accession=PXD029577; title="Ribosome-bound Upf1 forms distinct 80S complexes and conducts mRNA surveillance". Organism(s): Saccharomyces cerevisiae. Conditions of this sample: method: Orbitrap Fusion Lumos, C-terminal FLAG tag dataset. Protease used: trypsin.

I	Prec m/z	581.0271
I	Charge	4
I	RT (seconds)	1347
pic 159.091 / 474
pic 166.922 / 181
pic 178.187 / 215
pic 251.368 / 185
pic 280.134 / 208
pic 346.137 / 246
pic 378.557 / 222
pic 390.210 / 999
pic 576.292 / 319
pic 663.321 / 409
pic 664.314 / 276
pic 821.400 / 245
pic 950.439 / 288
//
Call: QAYAVSEKAGHQTSAESWGTGR
How sure: 60%
Observed mass: 2320.079 Da
Identified fragments: 159.091 -> immonium W | 280.134 -> y5-NH3^2 | 346.137 -> b3-NH3 | 390.210 -> y4 | 576.292 -> y5 | 663.321 -> y6 | 950.439 -> y9